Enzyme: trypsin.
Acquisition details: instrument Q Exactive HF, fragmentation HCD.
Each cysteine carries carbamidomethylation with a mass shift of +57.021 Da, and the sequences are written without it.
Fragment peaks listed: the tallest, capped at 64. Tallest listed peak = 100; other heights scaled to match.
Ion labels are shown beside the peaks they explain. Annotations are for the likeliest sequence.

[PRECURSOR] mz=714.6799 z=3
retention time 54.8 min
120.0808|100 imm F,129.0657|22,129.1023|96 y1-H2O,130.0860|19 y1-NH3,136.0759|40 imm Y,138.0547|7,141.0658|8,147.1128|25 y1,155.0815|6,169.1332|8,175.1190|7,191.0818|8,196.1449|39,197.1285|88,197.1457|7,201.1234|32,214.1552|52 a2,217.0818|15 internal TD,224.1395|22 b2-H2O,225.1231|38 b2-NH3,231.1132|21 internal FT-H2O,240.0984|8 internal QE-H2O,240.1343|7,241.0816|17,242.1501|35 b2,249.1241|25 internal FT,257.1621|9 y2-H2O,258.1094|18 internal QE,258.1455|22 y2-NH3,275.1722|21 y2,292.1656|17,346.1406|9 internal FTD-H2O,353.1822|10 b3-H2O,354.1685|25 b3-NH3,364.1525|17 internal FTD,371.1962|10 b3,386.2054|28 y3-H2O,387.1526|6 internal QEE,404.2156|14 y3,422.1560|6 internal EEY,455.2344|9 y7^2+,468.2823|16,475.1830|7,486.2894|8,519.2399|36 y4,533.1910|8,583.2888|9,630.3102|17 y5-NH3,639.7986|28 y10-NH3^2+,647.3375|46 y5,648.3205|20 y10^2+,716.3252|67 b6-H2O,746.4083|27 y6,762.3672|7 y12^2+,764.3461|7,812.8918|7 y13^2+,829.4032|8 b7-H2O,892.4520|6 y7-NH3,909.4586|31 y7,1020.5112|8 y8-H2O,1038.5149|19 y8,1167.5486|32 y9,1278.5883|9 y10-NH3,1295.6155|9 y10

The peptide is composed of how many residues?
Residues: 17.

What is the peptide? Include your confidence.
QLEFTDIQEEYVKDEQK [0.99]

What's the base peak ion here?
The peak at m/z 120.0808 belongs to imm F, i.e. the immonium ion of phenylalanine.

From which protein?
26S proteasome regulatory subunit 6B homolog (RPT3, Q9SEI4), residues 40 to 56; number of other genes with the same peptide: 1.

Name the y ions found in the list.
y1, y2, y3, y4, y5, y6, y7, y8, y9, y10, y12 and y13.

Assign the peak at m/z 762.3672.
m/z 762.3672 = y12^2+; the last 12 residues (DIQEEYVKDEQK), charge 2+.